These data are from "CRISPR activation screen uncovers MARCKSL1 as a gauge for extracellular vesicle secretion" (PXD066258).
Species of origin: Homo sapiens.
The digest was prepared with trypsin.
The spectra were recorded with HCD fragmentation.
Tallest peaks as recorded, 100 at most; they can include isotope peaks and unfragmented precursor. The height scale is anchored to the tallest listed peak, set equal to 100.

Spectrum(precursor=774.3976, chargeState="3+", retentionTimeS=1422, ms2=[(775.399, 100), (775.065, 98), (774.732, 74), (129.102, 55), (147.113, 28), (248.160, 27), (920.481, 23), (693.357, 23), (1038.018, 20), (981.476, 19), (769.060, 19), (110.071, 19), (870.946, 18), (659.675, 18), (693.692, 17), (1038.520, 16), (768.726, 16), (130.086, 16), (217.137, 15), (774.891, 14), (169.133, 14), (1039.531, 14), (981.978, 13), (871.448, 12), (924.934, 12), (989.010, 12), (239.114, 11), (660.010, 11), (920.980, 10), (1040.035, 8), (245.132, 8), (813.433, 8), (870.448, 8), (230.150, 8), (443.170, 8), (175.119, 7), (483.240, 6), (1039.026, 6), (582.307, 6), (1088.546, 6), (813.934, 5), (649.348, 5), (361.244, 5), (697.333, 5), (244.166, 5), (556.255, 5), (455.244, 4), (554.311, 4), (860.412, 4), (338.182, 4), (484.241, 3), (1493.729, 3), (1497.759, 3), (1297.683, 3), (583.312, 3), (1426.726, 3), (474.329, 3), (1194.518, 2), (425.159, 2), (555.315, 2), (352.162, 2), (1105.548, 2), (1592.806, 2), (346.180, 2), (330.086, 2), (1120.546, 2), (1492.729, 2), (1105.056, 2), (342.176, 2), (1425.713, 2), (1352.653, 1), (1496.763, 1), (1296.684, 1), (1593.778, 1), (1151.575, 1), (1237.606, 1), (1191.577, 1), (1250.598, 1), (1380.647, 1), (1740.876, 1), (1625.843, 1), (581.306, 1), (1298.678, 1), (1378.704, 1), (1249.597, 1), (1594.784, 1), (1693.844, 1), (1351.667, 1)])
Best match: LMTHVDKAEGTTYRDELLTK (0.99)
Mods: none | Formula: C100H165N27O34S | Theoretical neutral mass: 2320.1733 Da | Mass error: -1.0 ppm | Intensity explained: 29% | Bond coverage: 12 of 19 | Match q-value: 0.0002 | Taxon: Homo sapiens
Peak labels:
129.102: y1-H2O
147.113: y1
248.160: y2
769.060: p-NH3(3+) isotope
110.071: imm H
768.726: p-NH3(3+)
130.086: y1-NH3
217.137: a2
245.132: b2
870.448: y15(2+)
230.150: y2-H2O
483.240: b4
582.307: b5
361.244: y3
697.333: b6
455.244: a4
554.311: a5
338.182: int(THV)
484.241: b4 isotope
583.312: b5 isotope
474.329: y4
555.315: a5 isotope
352.162: int(HVD)
346.180: b3
1425.713: y12
1496.763: y13
1296.684: y11